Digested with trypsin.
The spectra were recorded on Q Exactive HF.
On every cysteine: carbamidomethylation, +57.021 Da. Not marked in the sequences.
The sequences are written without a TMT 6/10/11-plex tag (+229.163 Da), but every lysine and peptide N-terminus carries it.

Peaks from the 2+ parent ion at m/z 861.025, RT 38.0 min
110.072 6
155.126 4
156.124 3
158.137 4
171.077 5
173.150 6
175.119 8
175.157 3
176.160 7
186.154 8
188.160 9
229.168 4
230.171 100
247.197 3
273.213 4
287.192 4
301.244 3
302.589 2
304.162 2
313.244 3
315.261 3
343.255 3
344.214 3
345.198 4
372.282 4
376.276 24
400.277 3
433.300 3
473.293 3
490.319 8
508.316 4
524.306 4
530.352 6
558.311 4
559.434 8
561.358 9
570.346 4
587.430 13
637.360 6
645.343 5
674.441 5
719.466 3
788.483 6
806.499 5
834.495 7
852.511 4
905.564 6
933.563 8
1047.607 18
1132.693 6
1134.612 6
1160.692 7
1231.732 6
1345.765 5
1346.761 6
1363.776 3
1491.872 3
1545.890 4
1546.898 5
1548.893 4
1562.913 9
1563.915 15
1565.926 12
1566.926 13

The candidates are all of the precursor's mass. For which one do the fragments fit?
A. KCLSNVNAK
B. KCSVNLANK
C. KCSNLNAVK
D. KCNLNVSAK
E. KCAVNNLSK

Final answer: B, KCSVNLANK.

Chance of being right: 99%
Peak annotations: tag ion at 230.171, y1 at 376.276, y2-17 at 473.293, y2 at 490.319, b5^2 at 524.306, a1 at 559.434, y3 at 561.358, b1 at 587.430, y4 at 674.441, a2 at 719.466, y5 at 788.483, a3 at 806.499, b3 at 834.495, precursor-17^2 at 852.511, a4 at 905.564, b4 at 933.563, b5 at 1047.607, a6 at 1132.693, y8 at 1134.612, b6 at 1160.692, b7 at 1231.732, b8 at 1345.765, b8 isotope at 1346.761